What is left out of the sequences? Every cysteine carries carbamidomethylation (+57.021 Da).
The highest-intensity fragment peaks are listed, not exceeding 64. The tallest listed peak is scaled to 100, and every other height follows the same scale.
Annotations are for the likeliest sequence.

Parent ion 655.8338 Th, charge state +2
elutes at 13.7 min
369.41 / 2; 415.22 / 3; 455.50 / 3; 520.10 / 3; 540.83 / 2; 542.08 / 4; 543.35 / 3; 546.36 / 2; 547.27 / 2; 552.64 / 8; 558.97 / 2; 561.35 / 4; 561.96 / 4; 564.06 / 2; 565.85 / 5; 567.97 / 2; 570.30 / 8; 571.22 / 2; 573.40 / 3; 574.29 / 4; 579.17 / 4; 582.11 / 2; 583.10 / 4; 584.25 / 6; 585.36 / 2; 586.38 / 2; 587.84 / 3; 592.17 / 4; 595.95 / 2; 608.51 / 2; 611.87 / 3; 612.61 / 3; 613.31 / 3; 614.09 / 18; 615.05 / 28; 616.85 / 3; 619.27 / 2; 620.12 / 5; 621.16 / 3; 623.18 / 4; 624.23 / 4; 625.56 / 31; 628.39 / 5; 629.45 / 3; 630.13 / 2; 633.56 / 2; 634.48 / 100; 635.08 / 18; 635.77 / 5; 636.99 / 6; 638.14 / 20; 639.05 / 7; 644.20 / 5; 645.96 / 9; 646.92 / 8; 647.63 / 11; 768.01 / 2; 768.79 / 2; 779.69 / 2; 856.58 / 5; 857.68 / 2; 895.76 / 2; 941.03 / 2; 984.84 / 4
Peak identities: 415.22 [b4]; 543.35 [b5]; 570.30 [y4]; 571.22 [y4 isotope]; 647.63 [parent-NH3++]; 856.58 [b8]; 857.68 [b8 isotope]
Leading candidate: HGGYKPTDKHK[Carbamyl]
Confidence: 0.35

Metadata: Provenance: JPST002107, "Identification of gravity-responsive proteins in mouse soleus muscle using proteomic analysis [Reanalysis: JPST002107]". The sample was prepared from Mus musculus. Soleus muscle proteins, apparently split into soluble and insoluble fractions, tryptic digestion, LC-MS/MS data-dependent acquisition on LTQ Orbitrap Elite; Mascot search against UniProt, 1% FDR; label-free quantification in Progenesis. Conditions of this sample: strain: C57BL/6J; material: soleus muscle; treatment: hypergravity. The proteins were cleaved with trypsin. The instrument used was LTQ Orbitrap Elite. Fragment m/z values are accurate only to about 0.5.